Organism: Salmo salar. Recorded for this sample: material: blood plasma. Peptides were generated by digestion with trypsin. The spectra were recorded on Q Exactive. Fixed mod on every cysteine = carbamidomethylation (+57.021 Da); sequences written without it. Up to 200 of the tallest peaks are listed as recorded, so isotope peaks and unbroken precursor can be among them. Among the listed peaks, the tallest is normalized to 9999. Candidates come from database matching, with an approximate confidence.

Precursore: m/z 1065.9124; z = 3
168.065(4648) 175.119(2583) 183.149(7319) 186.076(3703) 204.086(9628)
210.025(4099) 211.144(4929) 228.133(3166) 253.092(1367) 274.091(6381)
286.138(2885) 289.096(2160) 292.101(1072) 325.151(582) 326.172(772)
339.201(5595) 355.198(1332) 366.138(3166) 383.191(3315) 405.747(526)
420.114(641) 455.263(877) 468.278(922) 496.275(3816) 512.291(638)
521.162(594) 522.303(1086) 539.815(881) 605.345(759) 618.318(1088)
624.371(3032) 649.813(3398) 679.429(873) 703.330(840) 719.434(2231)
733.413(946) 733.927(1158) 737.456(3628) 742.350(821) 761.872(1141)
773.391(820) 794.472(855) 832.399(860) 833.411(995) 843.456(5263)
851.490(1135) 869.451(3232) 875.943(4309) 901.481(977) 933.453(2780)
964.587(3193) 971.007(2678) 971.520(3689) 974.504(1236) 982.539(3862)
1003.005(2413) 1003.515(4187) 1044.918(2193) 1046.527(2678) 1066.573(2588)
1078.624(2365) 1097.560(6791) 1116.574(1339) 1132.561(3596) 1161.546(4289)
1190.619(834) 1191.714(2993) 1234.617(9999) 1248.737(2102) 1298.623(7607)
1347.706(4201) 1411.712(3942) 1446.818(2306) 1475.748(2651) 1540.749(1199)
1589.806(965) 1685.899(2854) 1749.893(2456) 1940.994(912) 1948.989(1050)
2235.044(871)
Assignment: IGDPIKINLNLGPTPIQIHDLTYM[Oxidation]FLSR
Assignment confidence: 99%
PTMs: oxidation on M24 | Calculated mass: 3194.7162 Da | Error: -0.3 ppm | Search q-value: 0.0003
Peak annotations: 175.119 [y1], 286.138 [b3], 326.172 [y5-H2O²⁺], 339.201 [PIQ internal], 355.198 [a4], 383.191 [b4], 455.263 [INLN internal], 468.278 [a5], 496.275 [b5], 522.303 [y4], 539.815 [b10²⁺], 624.371 [b6], 649.813 [y10²⁺], 719.434 [b7-H2O], 737.456 [b7], 761.872 [y12-NH3²⁺], 832.399 [y6], 851.490 [b8], 869.451 [y7-CH4SO], 933.453 [y7], 964.587 [b9], 971.007 [y17-CH4SO²⁺], 974.504 [y16²⁺], 982.539 [y8-CH4SO], 1003.005 [y17²⁺], 1003.515 [y17²⁺ isotope], 1046.527 [y8], 1078.624 [b10], 1097.560 [y9-CH4SO], 1116.574 [y19²⁺], 1161.546 [y9], 1191.714 [b11], 1234.617 [y10-CH4SO], 1248.737 [b12], 1298.623 [y10], 1347.706 [y11-CH4SO], 1411.712 [y11], 1446.818 [b14], 1685.899 [y14-CH4SO], 1749.893 [y14]